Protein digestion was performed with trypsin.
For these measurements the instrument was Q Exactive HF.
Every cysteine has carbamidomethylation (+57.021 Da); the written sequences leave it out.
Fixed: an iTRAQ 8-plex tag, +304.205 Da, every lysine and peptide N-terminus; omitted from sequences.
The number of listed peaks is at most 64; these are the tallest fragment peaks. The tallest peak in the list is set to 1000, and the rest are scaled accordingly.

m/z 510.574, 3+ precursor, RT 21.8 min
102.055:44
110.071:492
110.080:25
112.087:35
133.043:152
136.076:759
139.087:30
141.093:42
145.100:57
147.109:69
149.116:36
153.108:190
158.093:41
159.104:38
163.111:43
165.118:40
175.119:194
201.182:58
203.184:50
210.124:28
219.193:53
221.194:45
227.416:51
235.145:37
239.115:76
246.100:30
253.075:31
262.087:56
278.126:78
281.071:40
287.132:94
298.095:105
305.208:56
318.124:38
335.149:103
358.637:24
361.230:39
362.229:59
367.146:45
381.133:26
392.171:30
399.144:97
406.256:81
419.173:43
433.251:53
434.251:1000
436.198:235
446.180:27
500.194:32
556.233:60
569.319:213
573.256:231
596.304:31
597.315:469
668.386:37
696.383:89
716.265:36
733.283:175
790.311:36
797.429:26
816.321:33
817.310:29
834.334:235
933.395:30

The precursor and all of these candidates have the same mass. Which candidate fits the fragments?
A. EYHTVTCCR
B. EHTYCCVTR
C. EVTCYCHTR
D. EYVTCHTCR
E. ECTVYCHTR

Answer D: EYVTCHTCR. Counting the matched b and y ions gives 5 for A, 2 for B, 4 for C, 13 for D and 4 for E.

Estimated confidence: 99%
Peaks accounted for:
- b1, 434.251
- Y immonium, 136.076
- H immonium, 110.071
- b2, 597.315
- y6, 834.334
- y3, 436.198
- y4, 573.256
- a2, 569.319
- y1, 175.119
- y5, 733.283
- C(cam) immonium, 133.043
- internal CH, 298.095
- y2, 335.149
- internal TCH, 399.144
- y4++, 287.132
- b3, 696.383
- a1, 406.256
- y4-H2O++, 278.126
- internal HT, 239.115
- y4-NH3, 556.233
- internal TC, 262.087
- y5++, 367.146
- E immonium, 102.055
- y3-NH3, 419.173
- y1-NH3, 158.093
- y2-NH3, 318.124
- a3, 668.386
- y5-NH3, 716.265
- R-NH3 immonium, 112.087
- y6-H2O, 816.321
- internal TCHT, 500.194
- y7, 933.395
- y6-NH3, 817.310
- b4, 797.429
- internal TCH-H2O, 381.133
- y5-NH3++, 358.637